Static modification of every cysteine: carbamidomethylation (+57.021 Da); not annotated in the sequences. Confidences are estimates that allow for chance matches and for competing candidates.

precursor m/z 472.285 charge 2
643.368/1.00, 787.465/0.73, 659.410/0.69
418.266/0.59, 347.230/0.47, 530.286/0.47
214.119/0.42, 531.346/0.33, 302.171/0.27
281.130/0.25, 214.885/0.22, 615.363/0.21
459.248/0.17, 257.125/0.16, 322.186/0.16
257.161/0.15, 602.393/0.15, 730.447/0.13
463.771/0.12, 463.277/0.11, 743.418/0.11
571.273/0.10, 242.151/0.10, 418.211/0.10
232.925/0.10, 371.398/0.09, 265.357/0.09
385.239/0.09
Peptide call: GVGAGAIAK(+72.02)K [80%]; alternatively GVGAGAIAKK(+72.02) [10%]
From protein: Vacuolar-sorting protein SNF8 (SNF8, Q96H20); Neutral mass: 942.555 Da
Assigned peaks under the best match:
m/z 214.119: b3
m/z 242.151: internal-GAI
m/z 257.125: internal-GAGA
m/z 347.230: y2
m/z 418.266: y3
m/z 463.277: precursor-H2O++
m/z 463.771: precursor-NH3++
m/z 531.346: y4
m/z 602.393: y5
m/z 659.410: y6
m/z 730.447: y7
m/z 787.465: y8

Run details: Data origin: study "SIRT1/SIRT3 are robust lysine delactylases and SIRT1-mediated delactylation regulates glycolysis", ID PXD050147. Origin (species): Homo sapiens. The sample: strain: HepG2; material: cells; health: hepatoblastoma; genotype: SIRT1 knockout; extract: lysine lactylation peptide enrichment (pan anti-Kla). Proteins were proteolysed with trypsin. The peptide ions were fragmented by HCD; the mass spectrometer was Q Exactive HF.